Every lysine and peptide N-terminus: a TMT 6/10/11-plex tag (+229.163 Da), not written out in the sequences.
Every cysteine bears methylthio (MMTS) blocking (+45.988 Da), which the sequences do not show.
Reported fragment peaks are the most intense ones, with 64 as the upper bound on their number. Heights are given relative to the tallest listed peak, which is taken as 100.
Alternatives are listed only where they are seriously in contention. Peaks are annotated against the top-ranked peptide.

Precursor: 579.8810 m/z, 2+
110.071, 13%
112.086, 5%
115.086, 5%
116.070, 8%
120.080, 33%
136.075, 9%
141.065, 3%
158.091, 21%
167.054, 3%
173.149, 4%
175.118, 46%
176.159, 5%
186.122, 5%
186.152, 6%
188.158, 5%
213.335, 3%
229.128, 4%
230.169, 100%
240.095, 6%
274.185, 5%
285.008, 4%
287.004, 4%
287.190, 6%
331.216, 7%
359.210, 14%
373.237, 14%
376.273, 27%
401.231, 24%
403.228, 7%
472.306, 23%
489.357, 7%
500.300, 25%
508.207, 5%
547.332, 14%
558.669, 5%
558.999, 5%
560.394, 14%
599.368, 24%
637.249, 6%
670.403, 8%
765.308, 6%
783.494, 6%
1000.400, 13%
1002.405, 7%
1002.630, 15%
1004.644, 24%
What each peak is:
intact tag	230.169
y1	376.273
b3	500.300
b4	599.368
b2	401.231
a3	472.306
a2	373.237
y3	560.394
b5	670.403
y2	489.357
b1	287.190
b6	783.494
Possible peptides:
* GNVVAIK (near certain, 99%)
PTMs: only the fixed ones | Formula: C47[13C]8H97N11[15N]2O13 | Bonds covered: 6 of 6 | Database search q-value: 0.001

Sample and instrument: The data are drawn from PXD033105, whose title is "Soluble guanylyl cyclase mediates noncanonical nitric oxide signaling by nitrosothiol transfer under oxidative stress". The study covers Mus musculus and Rattus norvegicus. Proteolytic enzyme: trypsin. The spectra were recorded on Q Exactive HF.